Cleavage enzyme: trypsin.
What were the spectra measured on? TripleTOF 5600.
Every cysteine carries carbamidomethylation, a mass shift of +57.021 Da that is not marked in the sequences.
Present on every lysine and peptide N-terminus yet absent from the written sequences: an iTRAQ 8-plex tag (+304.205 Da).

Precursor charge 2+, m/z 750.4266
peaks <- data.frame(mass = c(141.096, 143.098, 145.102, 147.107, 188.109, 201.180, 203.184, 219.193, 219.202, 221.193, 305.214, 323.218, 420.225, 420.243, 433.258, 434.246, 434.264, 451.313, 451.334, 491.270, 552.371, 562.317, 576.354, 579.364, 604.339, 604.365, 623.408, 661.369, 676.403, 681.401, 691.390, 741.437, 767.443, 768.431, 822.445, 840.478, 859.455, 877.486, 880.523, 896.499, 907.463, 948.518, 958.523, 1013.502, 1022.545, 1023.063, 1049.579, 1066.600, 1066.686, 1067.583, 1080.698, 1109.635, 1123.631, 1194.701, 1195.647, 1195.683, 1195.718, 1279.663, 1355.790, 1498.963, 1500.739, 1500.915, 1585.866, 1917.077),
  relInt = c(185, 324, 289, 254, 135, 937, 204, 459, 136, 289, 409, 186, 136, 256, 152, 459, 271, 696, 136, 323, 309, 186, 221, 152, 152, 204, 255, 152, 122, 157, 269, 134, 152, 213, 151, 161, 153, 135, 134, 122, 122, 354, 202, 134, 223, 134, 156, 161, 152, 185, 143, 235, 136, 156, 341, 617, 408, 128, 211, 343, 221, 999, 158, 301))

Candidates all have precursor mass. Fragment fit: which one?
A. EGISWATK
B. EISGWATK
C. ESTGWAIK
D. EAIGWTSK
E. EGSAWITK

A fits best. The number of matched b and y ions is 11 for A, 8 for B, 3 for C, 3 for D and 6 for E.

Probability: 0.99
Annotated peaks:
ion	m/z
cleaved tag	305.214
b1	434.264
y1	451.313
b2	491.270
y2	552.371
b3	604.365
y3	623.408
b4	691.390
prec-H2O^2+	741.437
b5-H2O	859.455
b5	877.486
y5	896.499
b6	948.518
y7-NH3	1049.579
y7	1066.600